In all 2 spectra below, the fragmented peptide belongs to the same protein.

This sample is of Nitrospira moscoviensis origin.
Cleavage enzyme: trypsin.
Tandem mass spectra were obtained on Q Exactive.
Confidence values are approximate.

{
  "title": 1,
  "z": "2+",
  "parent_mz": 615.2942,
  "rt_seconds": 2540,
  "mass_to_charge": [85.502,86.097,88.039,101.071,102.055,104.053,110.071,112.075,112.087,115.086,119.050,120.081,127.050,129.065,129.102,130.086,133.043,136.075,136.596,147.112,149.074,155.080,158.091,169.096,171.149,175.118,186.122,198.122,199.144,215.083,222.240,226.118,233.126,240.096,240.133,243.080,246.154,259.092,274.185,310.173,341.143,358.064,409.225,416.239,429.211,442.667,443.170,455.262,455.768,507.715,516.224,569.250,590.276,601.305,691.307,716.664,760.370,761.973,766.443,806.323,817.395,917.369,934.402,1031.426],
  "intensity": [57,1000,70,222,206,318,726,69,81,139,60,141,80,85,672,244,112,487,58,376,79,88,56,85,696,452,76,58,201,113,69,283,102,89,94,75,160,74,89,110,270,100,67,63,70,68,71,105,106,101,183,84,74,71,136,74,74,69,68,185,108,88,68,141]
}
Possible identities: {"VVPQDYSMYK": "99%"}
Matched peaks: 171.149 a2 | 129.102 y1-18 | 136.075 Y immonium | 147.112 y1 | 104.053 M immonium | 341.143 internal PQD | 130.086 y1-17 | 101.071 Q immonium | 199.144 b2 | 806.323 y6 | 516.224 y8^2+ | 1031.426 y8 | 691.307 y5 | 310.173 y2 | 507.715 y8-17^2+ | 917.369 y7-17 | 88.039 D immonium | 934.402 y7

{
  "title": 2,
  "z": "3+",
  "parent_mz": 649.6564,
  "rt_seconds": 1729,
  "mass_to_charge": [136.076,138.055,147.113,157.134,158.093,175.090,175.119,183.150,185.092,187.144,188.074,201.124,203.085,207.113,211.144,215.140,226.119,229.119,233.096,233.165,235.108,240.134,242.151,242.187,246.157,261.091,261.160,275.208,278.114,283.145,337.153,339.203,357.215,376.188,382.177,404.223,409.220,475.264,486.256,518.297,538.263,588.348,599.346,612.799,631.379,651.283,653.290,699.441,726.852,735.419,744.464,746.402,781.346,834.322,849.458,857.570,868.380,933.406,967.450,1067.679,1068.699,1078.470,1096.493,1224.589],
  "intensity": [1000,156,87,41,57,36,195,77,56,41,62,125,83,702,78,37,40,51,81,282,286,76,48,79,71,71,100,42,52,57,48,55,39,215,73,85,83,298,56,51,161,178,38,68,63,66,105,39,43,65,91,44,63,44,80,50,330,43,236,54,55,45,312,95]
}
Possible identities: {"AYFIDLKEVSQDEYAR": "99%"}
Matched peaks: 136.076 Y immonium | 207.113 a2 | 868.380 y7 | 1096.493 y9 | 235.108 b2 | 233.165 internal FI-28 | 967.450 y8 | 376.188 internal FID | 175.119 y1 | 538.263 y4 | 201.124 internal ID-28 | 653.290 y5 | 261.160 internal FI | 1224.589 y10 | 409.220 y3 | 242.187 internal LK | 382.177 b3 | 246.157 y2 | 612.799 y10^2+ | 781.346 y6 | 158.093 y1-17 | 486.256 internal DLKE | 229.119 internal ID | 726.852 y12^2+ | 357.215 internal DLK

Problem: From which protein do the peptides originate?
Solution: Sulfatase-modifying factor enzyme-like domain-containing protein (NITMOv2_3647, A0A0K2GGS3).

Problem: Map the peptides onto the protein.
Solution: VVPQDYSMYK (53-62), AYFIDLKEVSQDEYAR (101-116).

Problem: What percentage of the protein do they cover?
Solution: 26 of the 304 residues, or 9%.